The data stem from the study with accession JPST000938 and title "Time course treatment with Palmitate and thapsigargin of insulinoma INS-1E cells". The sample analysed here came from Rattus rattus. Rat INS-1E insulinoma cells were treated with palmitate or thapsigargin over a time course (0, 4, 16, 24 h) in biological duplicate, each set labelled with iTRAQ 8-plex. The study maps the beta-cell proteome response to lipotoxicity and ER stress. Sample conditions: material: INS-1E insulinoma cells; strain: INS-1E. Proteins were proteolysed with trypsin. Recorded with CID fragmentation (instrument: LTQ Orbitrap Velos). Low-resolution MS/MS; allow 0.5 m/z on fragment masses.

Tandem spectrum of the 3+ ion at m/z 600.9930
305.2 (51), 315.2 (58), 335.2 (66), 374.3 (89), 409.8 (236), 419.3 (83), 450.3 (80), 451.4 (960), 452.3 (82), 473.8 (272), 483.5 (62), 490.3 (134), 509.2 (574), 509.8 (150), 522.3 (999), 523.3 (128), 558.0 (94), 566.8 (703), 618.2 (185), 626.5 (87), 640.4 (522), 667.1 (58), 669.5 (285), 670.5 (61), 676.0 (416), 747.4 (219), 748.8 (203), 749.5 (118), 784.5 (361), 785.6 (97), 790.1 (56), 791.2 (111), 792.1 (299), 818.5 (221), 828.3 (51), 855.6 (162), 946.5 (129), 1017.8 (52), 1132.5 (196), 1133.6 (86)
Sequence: [+304.2054]-NAQEAQADFAK[+304.2054] 0.99
Modifications: an iTRAQ 8-plex tag on the N-terminus and an iTRAQ 8-plex tag on K11; Molecular formula: C64[13C]14H125N21[15N]2O25; Mass error: -3.1 ppm; Protein: AH receptor-interacting protein (Aip, Q5FWY5); Position in protein: 280-290; Precursor neutral mass: 1799.957 Da; Specificity: one end was not made by the enzyme
Identified fragments: y1 = 451.4; y2 = 522.3; y3 = 669.5; y3^2+ = 335.2; y4 = 784.5; y5 = 855.6; b1 = 419.3; b2 = 490.3; b3 = 618.2; b4 = 747.4; b4^2+ = 374.3; b5 = 818.5; b5^2+ = 409.8; b6 = 946.5; b6^2+ = 473.8; b7^2+ = 509.2; b8 = 1132.5; b8^2+ = 566.8; b9^2+ = 640.4; b10^2+ = 676.0; y6-H2O^2+ = 483.5; b8-H2O^2+ = 558.0; b10-H2O^2+ = 667.1; y1 iso1 = 452.3; y2 iso1 = 523.3; y3 iso1 = 670.5; y4 iso1 = 785.6; b8 iso1 = 1133.6